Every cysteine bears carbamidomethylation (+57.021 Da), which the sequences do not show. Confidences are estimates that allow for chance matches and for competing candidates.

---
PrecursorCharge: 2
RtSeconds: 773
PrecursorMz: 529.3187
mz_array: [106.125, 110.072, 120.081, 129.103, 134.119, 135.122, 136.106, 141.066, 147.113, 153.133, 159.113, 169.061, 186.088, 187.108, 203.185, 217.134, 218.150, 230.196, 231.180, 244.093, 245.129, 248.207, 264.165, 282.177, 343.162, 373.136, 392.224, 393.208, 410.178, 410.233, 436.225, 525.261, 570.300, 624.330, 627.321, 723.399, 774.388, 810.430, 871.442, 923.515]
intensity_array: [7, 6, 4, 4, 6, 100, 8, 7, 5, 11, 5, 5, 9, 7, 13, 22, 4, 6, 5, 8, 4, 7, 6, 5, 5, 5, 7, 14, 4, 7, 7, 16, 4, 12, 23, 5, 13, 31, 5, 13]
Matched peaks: 153.133: y1 +K[Label:13C(6)]; 282.177: y2 +E; 410.233: y3 +Q; 525.261: y4 +D; 624.330: y5 +V; 723.399: y6 +V; 810.430: y7 +S; 923.515: y8 +L; 248.207: b2 +K[Label:13C(6)]L; 135.122: y1-H2O; 136.106: y1-NH3; 264.165: y2-H2O; 392.224: y3-H2O; 393.208: y3-NH3; 230.196: b2-H2O; 231.180: b2-NH3; 343.162: internal VDQ; 373.136: internal DQE
Putative peptide: K[Label:13C(6)]LSVVDQEK[Label:13C(6)] - high
Elemental formula: C33[13C]12H80N12O16
Precursor error: +1.0 ppm
Explained intensity: 60%
Backbone bonds with an ion: 8 of 8
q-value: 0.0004
From protein: Beta-enolase (Eno3, P21550)
Organism: Mus musculus
Neutral mass: 1056.623 Da
Order taken from the database: none

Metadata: The biological material was derived from Mus musculus. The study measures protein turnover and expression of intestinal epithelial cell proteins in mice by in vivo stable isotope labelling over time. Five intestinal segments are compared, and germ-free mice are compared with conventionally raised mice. Experimental condition: treatment: germ-free. Protease for the digest: trypsin. The spectra were recorded with HCD fragmentation.